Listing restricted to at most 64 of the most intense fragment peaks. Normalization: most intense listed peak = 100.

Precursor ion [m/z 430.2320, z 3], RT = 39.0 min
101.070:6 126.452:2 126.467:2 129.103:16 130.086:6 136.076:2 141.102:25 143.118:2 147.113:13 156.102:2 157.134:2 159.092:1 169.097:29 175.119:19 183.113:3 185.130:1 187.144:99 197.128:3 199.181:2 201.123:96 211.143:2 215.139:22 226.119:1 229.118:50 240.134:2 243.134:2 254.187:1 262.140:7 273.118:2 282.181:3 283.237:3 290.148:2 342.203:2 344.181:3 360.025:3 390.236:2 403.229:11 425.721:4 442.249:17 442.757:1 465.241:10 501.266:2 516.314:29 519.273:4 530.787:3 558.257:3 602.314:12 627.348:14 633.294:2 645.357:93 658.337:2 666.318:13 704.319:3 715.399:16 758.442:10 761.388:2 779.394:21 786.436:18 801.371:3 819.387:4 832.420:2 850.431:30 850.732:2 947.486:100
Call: DLIPAIM[Oxidation]EKDK (99%)
Chemical formula: C56H97N13O19S; Species: Sordaria macrospora
Labelled peaks: 147.113 (y1) | 262.140 (y2) | 390.236 (y3) | 519.273 (y4) | 666.318 (y5) | 779.394 (y6) | 850.431 (y7) | 425.721 (y7++) | 947.486 (y8) | 530.787 (y9++) | 229.118 (b2) | 342.203 (b3) | 129.103 (y1-H2O) | 130.086 (y1-NH3) | 501.266 (y4-H2O) | 602.314 (y5-CH4SO) | 715.399 (y6-CH4SO) | 761.388 (y6-H2O) | 786.436 (y7-CH4SO) | 832.420 (y7-H2O) | 465.241 (y8-H2O++) | 201.123 (a2) | 141.102 (int(PA-CO)) | 157.134 (int(AI-CO)) | 169.097 (int(PA)) | 185.130 (int(AI)) | 211.143 (int(IP)) | 282.181 (int(IPA)) | 558.257 (int(PAIM[Oxidation]E))
Further peaks fit a co-eluting peptide: TLELLDR (2+), giving 175.119 (y1) | 215.139 (b2) | 290.148 (y2) | 344.181 (b3) | 403.229 (y3) | 516.314 (y4) | 645.357 (y5) | 758.442 (y6)

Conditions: The biological source of the sample is Sordaria macrospora. The sample: strain: R19027 (wild type); genotype: wild type; genome: PRJNA391581; material: mycelium; time: 7 days; medium: BMM liquid medium; method: trypsin digestion, pH 8. The digesting enzyme was trypsin.